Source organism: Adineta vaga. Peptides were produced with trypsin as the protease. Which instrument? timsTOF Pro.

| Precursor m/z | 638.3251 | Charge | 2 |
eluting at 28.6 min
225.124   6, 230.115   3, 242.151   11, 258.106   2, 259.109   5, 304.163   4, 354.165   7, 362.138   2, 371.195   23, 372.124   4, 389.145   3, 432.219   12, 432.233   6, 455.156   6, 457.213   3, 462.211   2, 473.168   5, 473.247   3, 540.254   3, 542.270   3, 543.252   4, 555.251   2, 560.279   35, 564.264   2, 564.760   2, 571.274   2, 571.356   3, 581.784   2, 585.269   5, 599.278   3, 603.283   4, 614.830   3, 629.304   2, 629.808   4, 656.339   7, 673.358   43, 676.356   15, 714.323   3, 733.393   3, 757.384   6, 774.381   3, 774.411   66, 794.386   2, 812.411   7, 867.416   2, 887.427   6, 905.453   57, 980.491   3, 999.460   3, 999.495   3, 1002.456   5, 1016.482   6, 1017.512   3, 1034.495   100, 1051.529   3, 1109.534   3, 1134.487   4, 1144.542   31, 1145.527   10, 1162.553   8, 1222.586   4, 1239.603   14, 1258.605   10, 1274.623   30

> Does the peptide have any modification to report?
Negative.

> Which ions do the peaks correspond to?
304.163 = y2 +ER; 432.219 = y3 +Q; 560.279 = y4 +Q; 673.358 = y5 +L; 774.411 = y6 +T; 905.453 = y7 +M; 1034.495 = y8 +E; 1162.553 = y9 +Q; 581.784 = y9^2; 242.151 = b2 +LQ; 371.195 = b3 +E; 603.283 = b5 +MT; 542.270 = y4-18; 543.252 = y4-17; 656.339 = y5-17; 757.384 = y6-17; 1016.482 = y8-18; 1144.542 = y9-18; 1145.527 = y9-17; 225.124 = b2-17; 354.165 = b3-17; 585.269 = b5-18; 629.808 = prec-17^2; 362.138 = EMT internal

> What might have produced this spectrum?
LQEMTLQQER
Match confidence: high

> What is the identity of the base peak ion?
Ion: y8. m/z: 1034.495. Corresponds to the last 8 residues (EMTLQQER), charge 1+.